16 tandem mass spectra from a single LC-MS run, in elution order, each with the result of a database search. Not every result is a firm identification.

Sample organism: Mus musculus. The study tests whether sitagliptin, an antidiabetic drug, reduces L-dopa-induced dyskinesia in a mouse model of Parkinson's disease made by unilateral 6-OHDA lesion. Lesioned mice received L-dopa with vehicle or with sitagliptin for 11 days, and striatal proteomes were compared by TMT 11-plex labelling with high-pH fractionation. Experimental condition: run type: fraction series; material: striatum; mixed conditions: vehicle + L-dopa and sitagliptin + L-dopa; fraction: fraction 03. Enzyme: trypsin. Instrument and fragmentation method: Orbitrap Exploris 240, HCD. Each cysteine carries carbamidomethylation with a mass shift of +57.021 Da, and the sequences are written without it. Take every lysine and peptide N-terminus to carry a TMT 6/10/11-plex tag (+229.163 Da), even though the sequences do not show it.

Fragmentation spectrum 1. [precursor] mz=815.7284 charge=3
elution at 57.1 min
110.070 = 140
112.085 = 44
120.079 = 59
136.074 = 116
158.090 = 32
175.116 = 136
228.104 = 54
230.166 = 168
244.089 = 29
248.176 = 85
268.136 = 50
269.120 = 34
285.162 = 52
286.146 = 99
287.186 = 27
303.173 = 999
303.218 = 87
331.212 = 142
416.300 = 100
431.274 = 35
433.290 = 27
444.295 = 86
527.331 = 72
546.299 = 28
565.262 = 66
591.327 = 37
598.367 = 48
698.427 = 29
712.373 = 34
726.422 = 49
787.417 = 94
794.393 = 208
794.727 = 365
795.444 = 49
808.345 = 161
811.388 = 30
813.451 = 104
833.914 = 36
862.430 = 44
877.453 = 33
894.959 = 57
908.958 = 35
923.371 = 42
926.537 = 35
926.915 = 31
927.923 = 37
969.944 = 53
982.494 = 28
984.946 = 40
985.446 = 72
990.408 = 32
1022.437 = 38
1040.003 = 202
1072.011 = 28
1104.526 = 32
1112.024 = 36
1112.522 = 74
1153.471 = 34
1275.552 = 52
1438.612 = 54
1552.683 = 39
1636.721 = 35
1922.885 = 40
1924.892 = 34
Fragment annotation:
175.12	y1 +R
303.17	y2 +Q
565.26	y4 +FD
808.35	y6 +NE
923.37	y7 +D
1022.44	y8 +V
927.92	y16 2+
331.21	b1 +T
444.30	b2 +L
591.33	b3 +M[Oxidation]
877.45	b6 +AQS
712.37	b11 2+
1072.01	b17 2+
158.09	y1-NH3
285.16	y2-H2O
286.15	y2-NH3
1275.55	y11-NH3
1438.61	y12-NH3
527.33	b3-CH4SO
598.37	b4-CH4SO
726.42	b5-CH4SO
813.45	b6-CH4SO
926.54	b7-CH4SO
303.22	a1
416.30	a2
794.39	parent-CH4SO 3+
244.09	int NE
112.09	immonium R-NH3
120.08	immonium F
136.07	immonium Y
230.17	tag ion
794.73	parent-CH4SO 3+ isotope
What it could be:
1) TLM[Oxidation]AQSIYGGRVDNEFDQR | 99%
Molecular formula: C101[13C]4H166N29[15N]O35S
Precursor mass error: -13.2 ppm
Intensity explained: 69%
Observed mass: 2444.163 Da

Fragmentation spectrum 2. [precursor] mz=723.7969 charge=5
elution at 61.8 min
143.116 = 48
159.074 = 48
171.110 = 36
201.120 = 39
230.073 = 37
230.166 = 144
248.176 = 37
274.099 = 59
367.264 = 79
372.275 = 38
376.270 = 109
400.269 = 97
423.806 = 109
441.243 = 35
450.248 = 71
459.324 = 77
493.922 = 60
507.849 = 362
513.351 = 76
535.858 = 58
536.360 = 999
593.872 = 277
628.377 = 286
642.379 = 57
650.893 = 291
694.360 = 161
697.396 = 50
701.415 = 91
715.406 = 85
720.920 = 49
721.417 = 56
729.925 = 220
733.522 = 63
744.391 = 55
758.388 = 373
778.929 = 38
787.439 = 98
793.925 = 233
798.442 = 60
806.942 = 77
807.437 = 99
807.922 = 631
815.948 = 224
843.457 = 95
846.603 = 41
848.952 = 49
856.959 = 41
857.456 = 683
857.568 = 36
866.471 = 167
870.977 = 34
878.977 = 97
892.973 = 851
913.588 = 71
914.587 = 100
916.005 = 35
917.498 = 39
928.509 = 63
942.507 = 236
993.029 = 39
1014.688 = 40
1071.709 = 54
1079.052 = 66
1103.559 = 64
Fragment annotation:
376.27	y1 +K
733.52	y2 +K
367.26	y2 2+
846.60	y3 +L
423.81	y3 2+
459.32	y4 2+ +A
1014.69	y5 +P
507.85	y5 2+
1071.71	y6 +G
536.36	y6 2+
593.87	y7 2+ +D
650.89	y8 2+ +N
701.42	y9 2+ +T
729.93	y10 2+ +G
787.44	y11 2+ +D
815.95	y12 2+ +G
866.47	y13 2+ +T
916.01	y14 2+ +V
400.27	b2 +GI
513.35	b3 +I
628.38	b4 +D
715.41	b5 +S
917.50	b7 +TT
1103.56	b9 +GE
694.36	b11 2+ +QR
758.39	b12 2+ +Q
807.92	b13 2+ +V
857.46	b14 2+ +V
892.97	b15 2+ +A
942.51	b16 2+ +V
993.03	b17 2+ +T
1079.05	b19 2+ +GD
642.38	y8-NH3 2+
720.92	y10-H2O 2+
721.42	y10-NH3 2+
778.93	y11-NH3 2+
806.94	y12-H2O 2+
807.44	y12-NH3 2+
697.40	b5-H2O
798.44	b6-H2O
372.28	a2
143.12	int VA-CO
159.07	int TG
171.11	int VA
201.12	int VT
230.07	int ND
274.10	int TGD
230.17	tag ion
What it could be:
1) GIIDSTTGEQRQVVAVTGDGTNDGPALKK | 99%
Molecular formula: C146[13C]12H267N40[15N]3O52
Precursor mass error: -11.1 ppm
Intensity explained: 88%
Observed mass: 3613.948 Da

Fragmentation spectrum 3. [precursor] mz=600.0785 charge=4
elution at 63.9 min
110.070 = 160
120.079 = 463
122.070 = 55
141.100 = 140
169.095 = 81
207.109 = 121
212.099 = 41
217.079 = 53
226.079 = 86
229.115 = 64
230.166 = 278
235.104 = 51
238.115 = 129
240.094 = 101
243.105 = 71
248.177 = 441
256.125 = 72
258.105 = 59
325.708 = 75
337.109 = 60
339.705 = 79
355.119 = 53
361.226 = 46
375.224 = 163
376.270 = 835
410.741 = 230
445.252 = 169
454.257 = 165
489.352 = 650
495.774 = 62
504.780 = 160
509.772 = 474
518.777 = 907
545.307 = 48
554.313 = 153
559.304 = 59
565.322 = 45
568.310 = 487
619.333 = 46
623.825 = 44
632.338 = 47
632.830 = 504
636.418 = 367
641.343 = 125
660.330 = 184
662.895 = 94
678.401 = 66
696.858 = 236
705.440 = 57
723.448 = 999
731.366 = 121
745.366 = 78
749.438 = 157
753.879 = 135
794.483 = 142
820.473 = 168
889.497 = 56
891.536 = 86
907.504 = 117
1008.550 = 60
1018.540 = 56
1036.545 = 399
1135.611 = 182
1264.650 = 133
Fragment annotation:
662.90	y9 2+
545.31	b3 +DLS
660.33	b4 +D
731.37	b5 +A
1018.54	y16-NH3 2+
110.07	immonium H
120.08	immonium F
What it could be:
1) DLSDAQDVAFVQLHKPR | 55%
2) another sequence or form | 45%
Observed mass: 2396.285 Da

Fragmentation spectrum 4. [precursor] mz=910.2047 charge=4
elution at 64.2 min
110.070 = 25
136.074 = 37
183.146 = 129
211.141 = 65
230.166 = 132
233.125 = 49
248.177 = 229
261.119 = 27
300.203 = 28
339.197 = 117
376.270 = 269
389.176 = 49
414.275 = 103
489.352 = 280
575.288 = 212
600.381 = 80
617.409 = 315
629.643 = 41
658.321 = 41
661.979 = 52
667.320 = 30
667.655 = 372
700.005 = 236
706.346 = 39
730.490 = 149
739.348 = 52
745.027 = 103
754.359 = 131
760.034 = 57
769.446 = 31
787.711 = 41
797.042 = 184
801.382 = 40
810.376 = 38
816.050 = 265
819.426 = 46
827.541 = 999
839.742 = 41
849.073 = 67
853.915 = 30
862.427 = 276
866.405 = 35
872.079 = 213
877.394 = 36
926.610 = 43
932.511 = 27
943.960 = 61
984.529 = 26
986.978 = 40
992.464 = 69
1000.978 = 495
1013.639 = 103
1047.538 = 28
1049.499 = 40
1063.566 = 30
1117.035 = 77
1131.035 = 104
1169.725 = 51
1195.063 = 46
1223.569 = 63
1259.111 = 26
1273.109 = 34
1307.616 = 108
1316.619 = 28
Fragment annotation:
376.27	y1 +K
769.45	y9 2+
984.53	y13 2+
1063.57	y15 2+ +SA
706.35	b5
819.43	b6 +L
932.51	b7 +L
1047.54	b8 +D
230.17	tag ion
What it could be:
1) SQSSSLLDM[Oxidation]GNM[Oxidation]SASDLDVADRTKFDK | 90%
Molecular formula: C143[13C]12H256N37[15N]3O55S2
Precursor mass error: -8.9 ppm
Intensity explained: 9%
Observed mass: 3636.790 Da

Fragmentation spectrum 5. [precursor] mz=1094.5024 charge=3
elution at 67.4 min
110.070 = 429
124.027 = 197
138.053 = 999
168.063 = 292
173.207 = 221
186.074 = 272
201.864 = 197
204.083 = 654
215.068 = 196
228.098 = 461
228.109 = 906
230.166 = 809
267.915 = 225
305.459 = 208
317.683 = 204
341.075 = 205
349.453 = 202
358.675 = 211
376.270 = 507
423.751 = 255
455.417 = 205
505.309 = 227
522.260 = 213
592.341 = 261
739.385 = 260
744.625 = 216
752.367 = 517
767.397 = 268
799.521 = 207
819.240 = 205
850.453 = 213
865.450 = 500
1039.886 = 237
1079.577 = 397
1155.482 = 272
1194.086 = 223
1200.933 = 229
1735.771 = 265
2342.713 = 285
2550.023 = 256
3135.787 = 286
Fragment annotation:
376.27	y1 +K
505.31	y2 +E
592.34	y3 +S
752.37	y4 +C
865.45	y5 +I
1079.58	y7 +TI
850.45	b5
110.07	immonium H
230.17	tag ion
What it could be:
1) LVMNYSSSSQEM[Oxidation]GDHQYTIICSEK | 85%
2) LVM[Oxidation]NYSSSSQEMGDHQYTIICSEK | 5%
Positional isomers that this scan does not fully resolve.
Molecular formula: C133[13C]8H223N33[15N]2O48S3
Precursor mass error: -18.3 ppm
Intensity explained: 29%
Observed mass: 3280.485 Da

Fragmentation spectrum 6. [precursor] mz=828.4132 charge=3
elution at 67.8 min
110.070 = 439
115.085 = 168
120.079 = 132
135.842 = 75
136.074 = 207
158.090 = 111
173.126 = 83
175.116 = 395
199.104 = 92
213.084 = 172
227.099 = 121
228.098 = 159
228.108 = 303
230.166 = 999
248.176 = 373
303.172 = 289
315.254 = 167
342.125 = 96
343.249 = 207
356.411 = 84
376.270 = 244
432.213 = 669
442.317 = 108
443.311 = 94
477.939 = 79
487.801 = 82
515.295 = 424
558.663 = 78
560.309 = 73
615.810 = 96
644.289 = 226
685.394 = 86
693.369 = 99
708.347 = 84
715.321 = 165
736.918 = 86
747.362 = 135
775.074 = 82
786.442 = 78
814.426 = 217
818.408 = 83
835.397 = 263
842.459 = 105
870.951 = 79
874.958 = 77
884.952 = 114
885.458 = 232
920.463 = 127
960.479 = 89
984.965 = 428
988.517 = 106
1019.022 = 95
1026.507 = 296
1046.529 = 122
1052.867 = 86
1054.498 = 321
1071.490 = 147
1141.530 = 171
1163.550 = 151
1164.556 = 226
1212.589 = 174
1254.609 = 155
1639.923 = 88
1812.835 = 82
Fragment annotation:
175.12	y1 +R
303.17	y3 +GA
432.21	y4 +E
644.29	y6 +PD
715.32	y7 +A
1054.50	y10 +PEL
1141.53	y11 +S
1254.61	y12 +L
835.40	y16 2+
984.97	y19 2+ +LGE
343.25	b1 +L
515.30	b3 +GD
685.39	b5 +LG
884.95	b15 2+
920.46	b16 2+ +A
1026.51	b18 2+ +PD
158.09	y1-NH3
1212.59	b10-NH3
960.48	b17-NH3 2+
315.25	a1
342.13	int PDE
230.17	tag ion
885.46	b15 2+ isotope
What it could be:
1) LGDLGEGSRDLSPELAPDEGAR | 99%
Molecular formula: C101[13C]4H172N29[15N]O39
Precursor mass error: -13.1 ppm
Intensity explained: 53%
Observed mass: 2482.218 Da

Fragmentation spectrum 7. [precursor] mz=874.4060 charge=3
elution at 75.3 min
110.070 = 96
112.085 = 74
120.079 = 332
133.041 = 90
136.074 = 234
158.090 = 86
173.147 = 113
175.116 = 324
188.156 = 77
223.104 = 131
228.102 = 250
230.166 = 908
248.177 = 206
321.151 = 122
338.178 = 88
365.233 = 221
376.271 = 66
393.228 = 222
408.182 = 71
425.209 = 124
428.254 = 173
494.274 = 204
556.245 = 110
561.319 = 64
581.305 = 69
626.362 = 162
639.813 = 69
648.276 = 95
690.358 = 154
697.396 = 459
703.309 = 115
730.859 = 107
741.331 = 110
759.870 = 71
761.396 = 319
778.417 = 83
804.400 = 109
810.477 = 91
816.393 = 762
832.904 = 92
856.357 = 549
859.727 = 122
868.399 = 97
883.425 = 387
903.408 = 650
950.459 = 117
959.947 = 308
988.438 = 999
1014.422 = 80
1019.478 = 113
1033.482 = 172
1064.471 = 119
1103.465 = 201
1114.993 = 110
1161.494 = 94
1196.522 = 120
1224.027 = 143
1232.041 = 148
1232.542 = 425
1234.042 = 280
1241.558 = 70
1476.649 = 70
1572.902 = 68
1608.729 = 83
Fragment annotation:
175.12	y1 +R
338.18	y2 +Y
425.21	y3 +S
556.25	y4 +M
703.31	y5 +F
816.39	y6 +L
988.44	y8 +GD
1103.47	y9 +D
730.86	y10 2+ +K
804.40	y11 2+ +F
832.90	y12 2+ +G
883.43	y13 2+ +T
1064.47	y16 2+ +SCD
1114.99	y17 2+ +T
393.23	b1 +Y
494.27	b2 +T
581.31	b3 +S
741.33	b4 +C
856.36	b5 +D
1014.42	b7 +TG
1161.49	b8 +F
759.87	b9 2+ +K
903.41	b12 2+ +DGD
959.95	b13 2+ +L
1033.48	b14 2+ +F
158.09	y1-NH3
321.15	y2-NH3
408.18	y3-NH3
365.23	a1
868.40	parent-H2O 3+
112.09	immonium R-NH3
120.08	immonium F
133.04	immonium C(cam)
136.07	immonium Y
230.17	tag ion
What it could be:
1) YTSCDTGFKDGDLFMSYR | 99%
Molecular formula: C110[13C]8H175N25[15N]2O36S2
Precursor mass error: -14.6 ppm
Intensity explained: 66%
Observed mass: 2620.196 Da

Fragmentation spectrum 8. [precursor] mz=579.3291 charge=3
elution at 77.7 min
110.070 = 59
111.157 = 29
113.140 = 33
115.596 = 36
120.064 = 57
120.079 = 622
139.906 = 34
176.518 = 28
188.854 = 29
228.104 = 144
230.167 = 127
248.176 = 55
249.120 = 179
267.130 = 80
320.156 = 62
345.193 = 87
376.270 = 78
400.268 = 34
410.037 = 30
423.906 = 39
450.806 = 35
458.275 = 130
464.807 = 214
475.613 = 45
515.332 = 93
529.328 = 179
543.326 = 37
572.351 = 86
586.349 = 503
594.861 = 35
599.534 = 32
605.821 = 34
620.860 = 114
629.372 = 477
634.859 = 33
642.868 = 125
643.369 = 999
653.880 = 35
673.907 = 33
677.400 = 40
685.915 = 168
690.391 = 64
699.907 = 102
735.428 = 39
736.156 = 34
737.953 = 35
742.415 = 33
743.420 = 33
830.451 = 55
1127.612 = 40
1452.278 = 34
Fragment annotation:
120.06	y1 +T
267.13	y2 +F
345.19	b1 +D
458.28	b2 +I
464.81	b4 2+ +LK
529.33	b5 2+ +E
586.35	b6 2+ +N
643.37	b7 2+ +N
699.91	b8 2+ +I
735.43	b9 2+ +A
249.12	y2-H2O
320.16	y3-H2O
634.86	b7-NH3 2+
120.08	immonium F
230.17	tag ion
What it could be:
1) DILKENNIAFT | 99%
Molecular formula: C73[13C]8H132N16[15N]2O23
Precursor mass error: -15.4 ppm
Intensity explained: 59%
Observed mass: 1734.965 Da

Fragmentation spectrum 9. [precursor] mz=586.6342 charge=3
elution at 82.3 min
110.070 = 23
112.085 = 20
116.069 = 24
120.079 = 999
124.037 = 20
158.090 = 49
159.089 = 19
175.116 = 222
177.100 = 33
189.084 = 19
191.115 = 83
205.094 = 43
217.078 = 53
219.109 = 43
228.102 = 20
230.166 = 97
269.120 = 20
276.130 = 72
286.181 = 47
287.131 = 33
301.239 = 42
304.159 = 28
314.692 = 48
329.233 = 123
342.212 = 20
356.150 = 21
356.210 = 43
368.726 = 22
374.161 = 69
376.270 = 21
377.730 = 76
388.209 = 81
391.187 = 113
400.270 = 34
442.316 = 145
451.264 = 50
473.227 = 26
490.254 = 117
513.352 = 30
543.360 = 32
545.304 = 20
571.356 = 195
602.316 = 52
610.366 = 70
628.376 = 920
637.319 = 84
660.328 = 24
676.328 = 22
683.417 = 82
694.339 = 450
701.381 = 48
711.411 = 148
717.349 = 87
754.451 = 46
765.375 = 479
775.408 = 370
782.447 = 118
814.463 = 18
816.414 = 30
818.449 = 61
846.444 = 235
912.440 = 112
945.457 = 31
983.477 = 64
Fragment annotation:
175.12	y1 +R
304.16	y2 +E
391.19	y3 +S
490.25	y4 +V
637.32	y5 +F
694.34	y6 +G
765.38	y7 +A
912.44	y8 +F
983.48	y9 +A
329.23	b1 +V
442.32	b2 +L
571.36	b3 +E
628.38	b4 +G
775.41	b5 +M[Oxidation]
846.44	b6 +A
158.09	y1-NH3
287.13	y2-NH3
374.16	y3-NH3
473.23	y4-NH3
676.33	y6-H2O
610.37	b4-H2O
711.41	b5-CH4SO
782.45	b6-CH4SO
301.24	a1
543.36	a3
818.45	a6
177.10	int GF-CO
189.08	int SE-CO
191.12	int AF-CO
205.09	int GF
217.08	int SE
219.11	int AF
276.13	int FAG
112.09	immonium R-NH3
120.08	immonium F
230.17	tag ion
What it could be:
1) VLEGM[Oxidation]AFAGFVSER | 99%
Molecular formula: C76[13C]4H125N18[15N]O23S
Precursor mass error: -12.1 ppm
Intensity explained: 85%
Observed mass: 1756.881 Da

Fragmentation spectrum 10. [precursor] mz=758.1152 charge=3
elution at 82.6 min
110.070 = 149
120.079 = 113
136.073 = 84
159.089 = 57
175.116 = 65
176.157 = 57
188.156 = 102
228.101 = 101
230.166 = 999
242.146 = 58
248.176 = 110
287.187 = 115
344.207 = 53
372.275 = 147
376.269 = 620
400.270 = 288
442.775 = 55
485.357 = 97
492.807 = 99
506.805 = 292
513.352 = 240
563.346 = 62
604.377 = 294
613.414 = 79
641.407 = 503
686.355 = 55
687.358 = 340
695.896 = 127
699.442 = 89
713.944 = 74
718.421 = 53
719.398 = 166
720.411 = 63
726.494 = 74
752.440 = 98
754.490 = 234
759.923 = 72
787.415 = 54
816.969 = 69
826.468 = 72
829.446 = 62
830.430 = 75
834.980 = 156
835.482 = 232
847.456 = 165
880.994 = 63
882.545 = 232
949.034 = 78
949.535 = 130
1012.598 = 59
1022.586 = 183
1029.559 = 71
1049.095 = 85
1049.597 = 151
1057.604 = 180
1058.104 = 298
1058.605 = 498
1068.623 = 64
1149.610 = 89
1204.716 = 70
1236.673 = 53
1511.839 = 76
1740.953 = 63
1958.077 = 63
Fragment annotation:
376.27	y1 +K
604.38	y3 +LD
719.40	y4 +D
847.46	y5 +Q
1204.72	y6 +K
695.90	y7 2+ +W
759.92	y8 2+ +Q
287.19	b1 +G
400.27	b2 +L
513.35	b3 +L
641.41	b4 +Q
754.49	b5 +L
882.55	b6 +Q
1068.62	b7 +W
834.98	b10 2+ +KQD
949.03	b12 2+ +LD
829.45	y5-H2O
830.43	y5-NH3
826.47	b10-NH3 2+
372.28	a2
485.36	a3
613.41	a4
726.49	a5
752.44	parent-NH3 3+
787.42	int WKQD
159.09	immonium W
230.17	tag ion
835.48	b10 2+ isotope
949.54	b12 2+ isotope
What it could be:
1) GLLQLQWKQDLDK | 99%
Molecular formula: C96[13C]12H177N22[15N]3O27
Precursor mass error: -14.1 ppm
Intensity explained: 58%
Observed mass: 2271.324 Da

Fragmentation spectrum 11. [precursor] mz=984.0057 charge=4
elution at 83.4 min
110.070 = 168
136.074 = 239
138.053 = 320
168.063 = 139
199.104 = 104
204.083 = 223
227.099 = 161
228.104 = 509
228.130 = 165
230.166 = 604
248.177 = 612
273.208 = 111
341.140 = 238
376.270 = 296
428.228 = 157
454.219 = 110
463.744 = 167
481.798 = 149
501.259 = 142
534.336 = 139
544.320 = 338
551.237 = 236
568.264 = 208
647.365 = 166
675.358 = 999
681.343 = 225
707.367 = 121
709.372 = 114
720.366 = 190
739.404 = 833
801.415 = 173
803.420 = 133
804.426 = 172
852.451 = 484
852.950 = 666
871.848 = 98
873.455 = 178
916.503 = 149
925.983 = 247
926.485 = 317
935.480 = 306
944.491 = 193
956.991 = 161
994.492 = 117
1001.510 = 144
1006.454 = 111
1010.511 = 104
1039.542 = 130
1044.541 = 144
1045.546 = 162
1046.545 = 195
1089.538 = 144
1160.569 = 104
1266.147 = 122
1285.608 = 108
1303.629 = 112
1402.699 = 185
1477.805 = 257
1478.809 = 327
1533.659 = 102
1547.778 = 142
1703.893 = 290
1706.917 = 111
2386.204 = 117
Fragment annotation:
376.27	y1 +K
534.34	y3 +TG
1477.81	y10
739.40	y10 2+
1703.89	y12 +PE
852.45	y12 2+
925.98	y13 2+ +F
1039.54	y15 2+ +NL
1266.15	y19 2+
544.32	b4
675.36	b5 +M
873.46	b7 +PT
944.49	b8 +A
1001.51	b9 +G
1303.63	b13
1402.70	b14 +V
926.49	b8-H2O
1285.61	b13-H2O
273.21	a1
647.37	a5
916.50	a8
341.14	int PEN
454.22	int PENL
568.26	int PENLN
681.34	int PENLNL
230.17	tag ion
852.95	y12 2+ isotope
1478.81	y10 isotope
What it could be:
1) AVGSMPTAGSAGSVPENLNLFPEPGSKSEETGK | 90%
Molecular formula: C162[13C]12H281N40[15N]3O57S
Precursor mass error: -12.9 ppm
Intensity explained: 56%
Observed mass: 3931.994 Da

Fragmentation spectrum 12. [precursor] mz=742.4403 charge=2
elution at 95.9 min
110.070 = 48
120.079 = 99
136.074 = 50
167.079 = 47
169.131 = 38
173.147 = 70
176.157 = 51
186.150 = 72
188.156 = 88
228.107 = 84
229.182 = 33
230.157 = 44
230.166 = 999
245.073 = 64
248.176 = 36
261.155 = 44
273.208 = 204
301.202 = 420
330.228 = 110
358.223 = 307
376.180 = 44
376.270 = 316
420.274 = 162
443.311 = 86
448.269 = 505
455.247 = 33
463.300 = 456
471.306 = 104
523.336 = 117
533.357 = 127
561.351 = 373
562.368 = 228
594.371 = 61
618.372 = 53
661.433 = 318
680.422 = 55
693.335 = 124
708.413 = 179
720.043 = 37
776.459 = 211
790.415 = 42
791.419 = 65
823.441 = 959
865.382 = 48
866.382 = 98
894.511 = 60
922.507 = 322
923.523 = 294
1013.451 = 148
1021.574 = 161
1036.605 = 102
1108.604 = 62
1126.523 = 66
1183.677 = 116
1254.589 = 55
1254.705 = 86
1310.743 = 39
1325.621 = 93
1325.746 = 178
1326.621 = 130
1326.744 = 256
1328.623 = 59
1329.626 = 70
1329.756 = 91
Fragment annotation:
376.27	y1 +K
463.30	y2 +S
562.37	y3 +V
661.43	y4 +V
776.46	y5 +D
923.52	y6 +F
1036.61	y7 +L
1183.68	y8 +F
301.20	b1 +A
448.27	b2 +F
561.35	b3 +L
708.41	b4 +F
823.44	b5 +D
922.51	b6 +V
1021.57	b7 +V
1108.60	b8 +S
273.21	a1
420.27	a2
533.36	a3
680.42	a4
894.51	a6
261.16	int FL
376.18	int LFD
120.08	immonium F
230.17	tag ion
What it could be:
1) AFLFDVVSK | 99%
Molecular formula: C66[13C]8H116N12[15N]2O17
Precursor mass error: -12.9 ppm
Intensity explained: 67%
Observed mass: 1482.866 Da

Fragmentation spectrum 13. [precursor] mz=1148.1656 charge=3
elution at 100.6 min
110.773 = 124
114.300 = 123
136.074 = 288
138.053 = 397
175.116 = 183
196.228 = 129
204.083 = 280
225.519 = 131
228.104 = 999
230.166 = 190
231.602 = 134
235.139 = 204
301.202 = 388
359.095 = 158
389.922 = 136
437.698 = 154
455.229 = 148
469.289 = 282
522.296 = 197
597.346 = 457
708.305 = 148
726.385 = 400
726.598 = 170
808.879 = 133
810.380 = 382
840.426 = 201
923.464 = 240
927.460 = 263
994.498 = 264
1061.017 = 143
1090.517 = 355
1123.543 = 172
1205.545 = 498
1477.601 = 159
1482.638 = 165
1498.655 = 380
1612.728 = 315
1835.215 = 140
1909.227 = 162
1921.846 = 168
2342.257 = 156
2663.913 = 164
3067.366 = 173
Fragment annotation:
175.12	y1 +R
522.30	y4 +SLF
810.38	y6 +CQ
923.46	y7 +L
994.50	y8 +A
1123.54	y9 +E
1498.66	y12 +CNT
301.20	b1 +A
469.29	b3 +PA
597.35	b4 +Q
726.39	b5 +E
840.43	b6 +N
927.46	b7 +S
1090.52	b8 +Y
1205.55	b9 +D
136.07	immonium Y
230.17	tag ion
What it could be:
1) APAQENSYDCGM[Oxidation]YVICNTEALCQSLFR | 99%
Molecular formula: C142[13C]4H225N38[15N]O49S4
Precursor mass error: -16.0 ppm
Intensity explained: 49%
Observed mass: 3441.475 Da

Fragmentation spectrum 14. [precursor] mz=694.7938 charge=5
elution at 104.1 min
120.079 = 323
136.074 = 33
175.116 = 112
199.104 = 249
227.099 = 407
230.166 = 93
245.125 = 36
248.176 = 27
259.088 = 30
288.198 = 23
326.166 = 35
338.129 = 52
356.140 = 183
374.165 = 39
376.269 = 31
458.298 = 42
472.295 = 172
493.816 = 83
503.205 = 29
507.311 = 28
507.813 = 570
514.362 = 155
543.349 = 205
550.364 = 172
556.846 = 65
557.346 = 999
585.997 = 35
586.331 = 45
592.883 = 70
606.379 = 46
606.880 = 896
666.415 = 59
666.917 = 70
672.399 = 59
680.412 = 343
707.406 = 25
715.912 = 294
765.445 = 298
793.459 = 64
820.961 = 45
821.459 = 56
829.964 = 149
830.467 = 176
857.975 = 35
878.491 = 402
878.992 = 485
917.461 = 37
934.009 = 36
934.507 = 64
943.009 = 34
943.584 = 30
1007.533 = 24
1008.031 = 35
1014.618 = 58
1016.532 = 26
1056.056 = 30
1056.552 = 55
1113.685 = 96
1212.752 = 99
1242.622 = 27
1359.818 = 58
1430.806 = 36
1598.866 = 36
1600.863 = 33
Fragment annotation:
175.12	y1 +R
288.20	y2 +L
514.36	y4 +LI
550.36	y7 2+ +LKD
672.40	y9 2+ +ED
1430.81	y10 +S
715.91	y10 2+
765.45	y11 2+ +V
829.96	y12 2+ +E
878.49	y13 2+ +P
586.00	y13 3+
943.01	y14 2+ +E
1007.53	y15 2+ +E
1056.06	y16 2+ +P
943.58	b4
472.30	b4 2+
1014.62	b5 +A
507.81	b5 2+
1113.69	b6 +V
557.35	b6 2+
1212.75	b7 +V
606.88	b7 2+
1359.82	b8 +F
680.41	b8 2+
793.46	b10 2+ +PE
857.98	b11 2+ +E
707.41	y10-NH3 2+
820.96	y12-H2O 2+
821.46	y12-NH3 2+
934.01	y14-H2O 2+
934.51	y14-NH3 2+
199.10	int PE-CO
227.10	int PE
245.13	int FP
259.09	int EE
326.17	int PEV
338.13	int PEE-H2O
356.14	int PEE
374.17	int FPE
503.21	int FPEE
120.08	immonium F
230.17	tag ion
586.33	y13 3+ isotope
830.47	y12 2+ isotope
878.99	y13 2+ isotope
1008.03	y15 2+ isotope
1056.55	y16 2+ isotope
What it could be:
1) IKNEAVVFPEEPEVSEDLKDLILR | 99%
Molecular formula: C149[13C]12H264N33[15N]3O47
Precursor mass error: -10.4 ppm
Intensity explained: 89%
Observed mass: 3468.933 Da

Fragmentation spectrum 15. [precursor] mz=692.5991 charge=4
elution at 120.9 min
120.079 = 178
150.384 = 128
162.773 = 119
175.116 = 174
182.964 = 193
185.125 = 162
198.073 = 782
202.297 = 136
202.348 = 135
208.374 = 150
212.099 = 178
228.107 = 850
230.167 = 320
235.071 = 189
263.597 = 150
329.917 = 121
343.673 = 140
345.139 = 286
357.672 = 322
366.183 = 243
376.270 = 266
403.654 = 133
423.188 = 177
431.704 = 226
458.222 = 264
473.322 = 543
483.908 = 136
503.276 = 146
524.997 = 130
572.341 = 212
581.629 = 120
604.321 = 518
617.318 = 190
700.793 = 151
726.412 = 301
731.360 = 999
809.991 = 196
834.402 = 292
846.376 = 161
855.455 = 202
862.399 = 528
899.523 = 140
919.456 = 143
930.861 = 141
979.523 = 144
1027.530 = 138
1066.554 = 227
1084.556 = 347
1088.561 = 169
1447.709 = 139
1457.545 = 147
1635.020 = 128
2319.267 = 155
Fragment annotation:
175.12	y1 +R
572.34	y5
919.46	y8 +EAM[Oxidation]
503.28	b2 +IC
617.32	b3 +N
731.36	b4 +N
862.40	b5 +M
1088.56	b7 +LL
726.41	y7-CH4SO
855.46	y8-CH4SO
1027.53	y10-CH4SO
1084.56	y11-CH4SO
834.40	a5
230.17	tag ion
What it could be:
1) ICNNMLLAISM[Oxidation]IGTAEAM[Oxidation]NLGIR | 90%
Molecular formula: C113[13C]4H204N31[15N]O36S4
Precursor mass error: -15.5 ppm
Intensity explained: 32%
Observed mass: 2766.367 Da

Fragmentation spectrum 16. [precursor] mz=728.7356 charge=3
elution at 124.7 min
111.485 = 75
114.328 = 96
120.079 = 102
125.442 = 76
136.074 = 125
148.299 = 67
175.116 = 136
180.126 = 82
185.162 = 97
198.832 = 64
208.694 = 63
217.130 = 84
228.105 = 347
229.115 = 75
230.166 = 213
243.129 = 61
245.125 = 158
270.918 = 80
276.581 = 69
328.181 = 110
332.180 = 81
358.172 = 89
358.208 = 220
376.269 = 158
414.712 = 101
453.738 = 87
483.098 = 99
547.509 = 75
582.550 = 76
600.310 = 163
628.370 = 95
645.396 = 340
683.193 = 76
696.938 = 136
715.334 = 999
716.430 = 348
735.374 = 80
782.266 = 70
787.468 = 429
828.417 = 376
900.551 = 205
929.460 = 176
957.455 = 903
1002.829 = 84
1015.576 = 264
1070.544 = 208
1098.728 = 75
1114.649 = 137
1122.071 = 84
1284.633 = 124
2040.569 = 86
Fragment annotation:
175.12	y1 +R
645.40	y5
716.43	y6 +A
787.47	y7 +A
900.55	y8 +L
1015.58	y9 +D
1114.65	y10 +V
600.31	b4
715.33	b5 +D
828.42	b6 +L
957.46	b7 +E
1070.54	b8 +L
1284.63	b10 +VD
628.37	y5-NH3
929.46	a7
217.13	int PF-CO
229.12	int DL
243.13	int LE
245.13	int PF
328.18	int LVD
358.21	int PFL
120.08	immonium F
230.17	tag ion
What it could be:
1) SGPEDLELVDLAAPFLIR | 90%
Molecular formula: C97[13C]4H163N22[15N]O30
Precursor mass error: -8.7 ppm
Intensity explained: 69%
Observed mass: 2183.185 Da